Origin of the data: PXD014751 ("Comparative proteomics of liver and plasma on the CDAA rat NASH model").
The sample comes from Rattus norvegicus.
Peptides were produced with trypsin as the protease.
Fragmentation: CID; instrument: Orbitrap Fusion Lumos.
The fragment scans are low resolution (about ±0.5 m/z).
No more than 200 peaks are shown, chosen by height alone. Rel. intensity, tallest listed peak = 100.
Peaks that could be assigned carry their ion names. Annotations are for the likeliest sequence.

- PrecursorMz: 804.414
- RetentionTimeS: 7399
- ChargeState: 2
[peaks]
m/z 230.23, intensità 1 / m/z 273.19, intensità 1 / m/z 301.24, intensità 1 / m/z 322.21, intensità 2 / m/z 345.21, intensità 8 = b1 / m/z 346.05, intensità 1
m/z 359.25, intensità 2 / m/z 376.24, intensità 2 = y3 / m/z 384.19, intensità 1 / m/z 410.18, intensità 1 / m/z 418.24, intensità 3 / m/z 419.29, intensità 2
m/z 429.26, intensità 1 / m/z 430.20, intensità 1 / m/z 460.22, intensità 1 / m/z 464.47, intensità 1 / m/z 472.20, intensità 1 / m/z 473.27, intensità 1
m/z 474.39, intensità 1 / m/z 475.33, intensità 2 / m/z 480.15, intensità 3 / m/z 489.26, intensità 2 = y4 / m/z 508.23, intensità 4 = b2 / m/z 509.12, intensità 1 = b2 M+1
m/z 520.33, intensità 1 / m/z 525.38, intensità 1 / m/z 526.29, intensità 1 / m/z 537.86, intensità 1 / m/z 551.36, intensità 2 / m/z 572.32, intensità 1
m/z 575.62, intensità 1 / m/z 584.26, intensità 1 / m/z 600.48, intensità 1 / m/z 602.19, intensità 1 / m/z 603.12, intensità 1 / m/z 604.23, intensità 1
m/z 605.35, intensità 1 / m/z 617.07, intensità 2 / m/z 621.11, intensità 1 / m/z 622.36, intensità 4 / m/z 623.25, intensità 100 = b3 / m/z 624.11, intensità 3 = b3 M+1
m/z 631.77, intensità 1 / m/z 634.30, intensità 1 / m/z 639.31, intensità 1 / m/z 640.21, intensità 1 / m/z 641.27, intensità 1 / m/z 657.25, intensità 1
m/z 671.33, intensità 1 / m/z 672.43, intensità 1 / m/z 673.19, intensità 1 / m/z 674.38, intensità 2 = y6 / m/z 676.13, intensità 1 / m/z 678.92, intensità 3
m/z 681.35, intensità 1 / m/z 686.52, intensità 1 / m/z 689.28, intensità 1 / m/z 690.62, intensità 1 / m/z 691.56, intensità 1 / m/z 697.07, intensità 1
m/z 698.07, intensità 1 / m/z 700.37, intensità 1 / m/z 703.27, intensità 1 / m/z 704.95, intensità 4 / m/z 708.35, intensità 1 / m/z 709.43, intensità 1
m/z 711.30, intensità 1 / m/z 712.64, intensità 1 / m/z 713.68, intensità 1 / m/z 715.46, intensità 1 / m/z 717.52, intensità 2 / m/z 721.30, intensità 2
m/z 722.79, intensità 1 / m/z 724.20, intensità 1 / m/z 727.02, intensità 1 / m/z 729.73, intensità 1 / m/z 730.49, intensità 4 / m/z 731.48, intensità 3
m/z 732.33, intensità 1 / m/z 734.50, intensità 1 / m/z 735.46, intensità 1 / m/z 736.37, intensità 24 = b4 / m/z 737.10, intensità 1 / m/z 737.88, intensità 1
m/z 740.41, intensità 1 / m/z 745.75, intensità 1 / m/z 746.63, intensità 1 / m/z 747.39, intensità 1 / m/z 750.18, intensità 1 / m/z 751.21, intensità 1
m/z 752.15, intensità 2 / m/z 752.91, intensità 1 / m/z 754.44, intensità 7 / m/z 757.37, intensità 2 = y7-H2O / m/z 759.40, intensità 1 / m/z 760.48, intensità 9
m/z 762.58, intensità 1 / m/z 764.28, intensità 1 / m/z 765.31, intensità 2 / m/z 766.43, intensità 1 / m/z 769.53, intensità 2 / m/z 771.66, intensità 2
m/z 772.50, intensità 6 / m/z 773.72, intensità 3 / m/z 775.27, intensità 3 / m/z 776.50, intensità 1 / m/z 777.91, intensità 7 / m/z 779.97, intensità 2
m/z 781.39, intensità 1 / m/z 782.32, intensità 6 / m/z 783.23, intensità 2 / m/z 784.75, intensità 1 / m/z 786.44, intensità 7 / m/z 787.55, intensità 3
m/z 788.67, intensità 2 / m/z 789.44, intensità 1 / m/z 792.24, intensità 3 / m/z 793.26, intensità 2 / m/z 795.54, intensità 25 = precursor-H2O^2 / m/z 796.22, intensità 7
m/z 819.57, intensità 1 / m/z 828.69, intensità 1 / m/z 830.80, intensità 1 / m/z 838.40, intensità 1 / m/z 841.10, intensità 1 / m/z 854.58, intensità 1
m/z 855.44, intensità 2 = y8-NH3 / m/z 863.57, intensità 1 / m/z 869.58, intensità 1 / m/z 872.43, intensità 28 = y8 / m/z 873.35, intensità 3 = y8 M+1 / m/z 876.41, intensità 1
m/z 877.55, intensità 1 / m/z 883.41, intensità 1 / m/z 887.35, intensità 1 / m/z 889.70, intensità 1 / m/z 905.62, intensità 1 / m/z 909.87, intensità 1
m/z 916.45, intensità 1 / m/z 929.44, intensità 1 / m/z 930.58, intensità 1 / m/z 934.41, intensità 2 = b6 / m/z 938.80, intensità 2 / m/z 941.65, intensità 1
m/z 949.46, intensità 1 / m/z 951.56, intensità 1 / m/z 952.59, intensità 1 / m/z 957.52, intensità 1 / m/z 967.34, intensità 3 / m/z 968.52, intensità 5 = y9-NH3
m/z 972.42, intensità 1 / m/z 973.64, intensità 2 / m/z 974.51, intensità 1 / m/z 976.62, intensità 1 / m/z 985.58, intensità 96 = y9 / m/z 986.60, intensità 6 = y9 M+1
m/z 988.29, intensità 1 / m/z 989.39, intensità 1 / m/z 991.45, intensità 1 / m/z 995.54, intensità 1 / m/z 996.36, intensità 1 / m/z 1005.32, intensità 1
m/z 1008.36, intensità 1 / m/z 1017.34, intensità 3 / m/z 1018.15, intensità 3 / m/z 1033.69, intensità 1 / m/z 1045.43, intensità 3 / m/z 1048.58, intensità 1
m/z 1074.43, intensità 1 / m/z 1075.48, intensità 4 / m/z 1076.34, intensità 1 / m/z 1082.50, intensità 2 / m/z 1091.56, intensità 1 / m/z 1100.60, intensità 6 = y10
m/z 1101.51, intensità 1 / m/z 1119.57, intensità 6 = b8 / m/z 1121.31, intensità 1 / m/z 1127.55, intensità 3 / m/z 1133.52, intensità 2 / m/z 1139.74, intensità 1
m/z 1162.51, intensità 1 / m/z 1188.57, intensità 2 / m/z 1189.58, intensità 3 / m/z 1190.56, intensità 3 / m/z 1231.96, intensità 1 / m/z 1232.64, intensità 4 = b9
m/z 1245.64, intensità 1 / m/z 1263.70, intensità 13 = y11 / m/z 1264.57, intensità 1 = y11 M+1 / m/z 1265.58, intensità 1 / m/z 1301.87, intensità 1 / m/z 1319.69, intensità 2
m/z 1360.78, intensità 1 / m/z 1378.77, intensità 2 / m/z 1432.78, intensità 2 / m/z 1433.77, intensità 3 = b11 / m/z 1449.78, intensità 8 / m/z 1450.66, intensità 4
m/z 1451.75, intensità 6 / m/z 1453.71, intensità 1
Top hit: (+229.16)-DYDLPTGQISNR (prob. 99%)
Modified residues: a TMT 6/10/11-plex tag on the N-terminus | Molecular formula: C66[13C]4H111N18[15N]O24 | Matched intensity: 54% | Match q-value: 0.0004 | Neutral mass: 1606.813 Da | Order taken from the database: P5-T6, G7-Q8, S10-N11